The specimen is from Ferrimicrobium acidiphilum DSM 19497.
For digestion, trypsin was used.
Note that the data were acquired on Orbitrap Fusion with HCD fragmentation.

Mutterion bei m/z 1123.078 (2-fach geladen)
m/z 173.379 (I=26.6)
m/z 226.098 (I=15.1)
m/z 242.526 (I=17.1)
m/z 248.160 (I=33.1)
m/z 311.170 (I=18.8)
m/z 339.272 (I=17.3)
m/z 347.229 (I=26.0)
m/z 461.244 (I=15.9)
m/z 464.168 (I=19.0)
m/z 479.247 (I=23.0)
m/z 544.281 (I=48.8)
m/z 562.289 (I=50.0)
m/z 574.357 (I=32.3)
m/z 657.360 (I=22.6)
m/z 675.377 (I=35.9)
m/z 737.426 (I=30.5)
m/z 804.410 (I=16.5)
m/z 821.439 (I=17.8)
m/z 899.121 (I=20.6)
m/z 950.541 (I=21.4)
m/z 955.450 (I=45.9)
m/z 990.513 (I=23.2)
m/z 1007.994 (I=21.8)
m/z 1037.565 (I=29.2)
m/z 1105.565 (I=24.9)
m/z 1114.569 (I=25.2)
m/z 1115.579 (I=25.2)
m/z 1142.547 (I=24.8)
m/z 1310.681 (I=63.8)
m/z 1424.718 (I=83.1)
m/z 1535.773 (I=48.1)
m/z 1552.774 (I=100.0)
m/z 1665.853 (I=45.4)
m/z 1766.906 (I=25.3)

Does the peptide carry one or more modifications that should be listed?
No, none to report.

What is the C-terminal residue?
Lysine, i.e. K.

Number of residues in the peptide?
The peptide has 19 residues.

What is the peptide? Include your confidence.
ITYTTIQNWSSNVYNLVTK, 0.99

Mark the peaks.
{"y13": 1552.774, "y12": 1424.718, "y11": 1310.681, "b5-H2O": 562.289, "y13-NH3": 1535.773, "y14": 1665.853, "b6-H2O": 675.377, "y2": 248.160, "y5": 574.357, "y6": 737.426, "y9": 1037.565, "y3": 347.229, "y15": 1766.906, "prec-NH3²⁺": 1114.569, "b4": 479.247, "y8": 950.541, "b7": 821.439, "b7-NH3": 804.410, "b4-H2O": 461.244}

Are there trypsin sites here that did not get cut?
No missed cleavages.

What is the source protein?
FeS cluster assembly protein SufB (sufB, A0A0D8FY05), residues 257 to 275.